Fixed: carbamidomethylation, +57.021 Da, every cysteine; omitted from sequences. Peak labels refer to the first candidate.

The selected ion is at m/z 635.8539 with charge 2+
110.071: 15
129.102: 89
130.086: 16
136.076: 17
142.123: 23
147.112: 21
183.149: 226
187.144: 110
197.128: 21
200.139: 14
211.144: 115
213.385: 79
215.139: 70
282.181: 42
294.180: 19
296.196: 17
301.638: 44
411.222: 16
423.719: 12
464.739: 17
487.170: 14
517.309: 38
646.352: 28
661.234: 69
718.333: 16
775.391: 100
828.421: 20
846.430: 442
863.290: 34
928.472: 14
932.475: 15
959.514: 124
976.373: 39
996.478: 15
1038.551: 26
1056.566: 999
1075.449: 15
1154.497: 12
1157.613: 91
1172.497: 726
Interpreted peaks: 147.11 (y1 +K) | 517.31 (y4 +VRD) | 646.35 (y5 +E) | 775.39 (y6 +E) | 846.43 (y7 +A) | 423.72 (y7++) | 959.51 (y8 +I) | 1056.57 (y9 +P) | 1157.61 (y10 +T) | 215.14 (b2 +IT) | 129.10 (y1-H2O) | 130.09 (y1-NH3) | 828.42 (y7-H2O) | 1038.55 (y9-H2O) | 197.13 (b2-H2O) | 294.18 (b3-H2O) | 187.14 (a2) | 183.15 (internal PI-CO) | 211.14 (internal PI) | 282.18 (internal PIA) | 411.22 (internal PIAE)
Peptide matches:
1) ITPIAEEVRDK	0.99
Mass error: +0.3 ppm
Share of listed intensity explained: 69%
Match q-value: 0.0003
Protein's organism: Xenopus laevis

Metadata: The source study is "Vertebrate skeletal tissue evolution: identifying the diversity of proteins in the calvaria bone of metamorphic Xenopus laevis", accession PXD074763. The analysed material came from Xenopus laevis. The study characterises the protein composition of calvaria (frontoparietal) bone from metamorphic Xenopus laevis tadpoles, to compare variation between sister proteins produced by gene duplication. Bone matrix proteins were extracted sequentially with guanidine (E1) and then EDTA (E2) and analysed by shotgun proteomics. Experimental condition: material: calvaria bone (frontoparietal); time: stage NF60 (metamorphic tadpole). Cleaved with trypsin. Which instrument? Q Exactive HF-X. These are deconvoluted peaks, so an ion of higher charge, the precursor included, can appear at its 1+ m/z.